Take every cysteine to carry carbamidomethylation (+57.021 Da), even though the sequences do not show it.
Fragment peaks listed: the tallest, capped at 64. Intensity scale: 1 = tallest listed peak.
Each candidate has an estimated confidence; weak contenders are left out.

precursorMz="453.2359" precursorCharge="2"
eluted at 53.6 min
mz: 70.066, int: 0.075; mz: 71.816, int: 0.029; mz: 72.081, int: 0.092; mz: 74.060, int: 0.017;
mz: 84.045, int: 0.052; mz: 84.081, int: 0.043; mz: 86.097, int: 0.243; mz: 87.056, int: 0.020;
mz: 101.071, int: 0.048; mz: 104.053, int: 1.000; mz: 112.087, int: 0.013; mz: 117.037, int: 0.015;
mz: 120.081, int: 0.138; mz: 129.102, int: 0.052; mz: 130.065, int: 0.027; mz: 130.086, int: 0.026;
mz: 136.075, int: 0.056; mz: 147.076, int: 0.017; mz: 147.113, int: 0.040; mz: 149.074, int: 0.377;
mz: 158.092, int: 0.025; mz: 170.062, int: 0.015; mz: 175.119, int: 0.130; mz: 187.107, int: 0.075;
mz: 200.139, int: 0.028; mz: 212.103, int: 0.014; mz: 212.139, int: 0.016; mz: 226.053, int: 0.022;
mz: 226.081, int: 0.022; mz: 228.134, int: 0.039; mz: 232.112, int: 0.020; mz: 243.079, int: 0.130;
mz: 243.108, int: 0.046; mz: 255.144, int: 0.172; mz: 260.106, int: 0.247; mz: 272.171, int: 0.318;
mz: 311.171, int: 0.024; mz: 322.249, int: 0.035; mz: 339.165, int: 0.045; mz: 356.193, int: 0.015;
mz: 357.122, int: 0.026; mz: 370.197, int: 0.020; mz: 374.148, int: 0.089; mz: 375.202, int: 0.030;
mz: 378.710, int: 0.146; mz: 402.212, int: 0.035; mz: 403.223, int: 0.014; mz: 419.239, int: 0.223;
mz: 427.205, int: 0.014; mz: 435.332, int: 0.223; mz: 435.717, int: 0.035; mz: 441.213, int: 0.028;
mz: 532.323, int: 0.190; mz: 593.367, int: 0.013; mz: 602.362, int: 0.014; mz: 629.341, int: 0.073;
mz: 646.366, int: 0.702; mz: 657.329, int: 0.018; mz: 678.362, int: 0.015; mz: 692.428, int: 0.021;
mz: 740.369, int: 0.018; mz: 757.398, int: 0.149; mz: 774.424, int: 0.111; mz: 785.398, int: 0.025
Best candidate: MQNLFPR [0.99]
Modified residues: none; Elemental formula: C40H64N12O10S; Calculated mass: 904.4589 Da; Error: -1.8 ppm; Share of listed intensity explained: 73%; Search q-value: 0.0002; Protein match: Glycoside hydrolase, family 28 (PBR_0609, D8DZK3); Species: Segatella baroniae; Stretches of unproven order: none
Labelled peaks:
m/z 70.066: imm. P
m/z 84.045: imm. Q-NH3
m/z 86.097: imm. L/I
m/z 87.056: imm. N
m/z 101.071: imm. Q
m/z 104.053: imm. M
m/z 112.087: imm. R-NH3
m/z 120.081: imm. F
m/z 158.092: y1-NH3
m/z 175.119: y1
m/z 200.139: int(NL-CO)
m/z 228.134: int(NL)
m/z 232.112: a2
m/z 243.079: b2-NH3
m/z 243.108: int(QN)
m/z 255.144: y2-NH3
m/z 260.106: b2
m/z 272.171: y2
m/z 356.193: int(QNL)
m/z 357.122: b3-NH3
m/z 374.148: b3
m/z 375.202: int(NLF)
m/z 402.212: y3-NH3
m/z 419.239: y3
m/z 532.323: y4
m/z 629.341: y5-NH3
m/z 646.366: y5
m/z 757.398: y6-NH3
m/z 774.424: y6

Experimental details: Organism: Segatella baroniae B14. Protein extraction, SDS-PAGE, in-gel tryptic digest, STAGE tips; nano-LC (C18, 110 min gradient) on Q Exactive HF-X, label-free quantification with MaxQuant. Sample details: strain: B14; material: cells; medium: M2-B. Digestion was done with trypsin. Fragmented by HCD.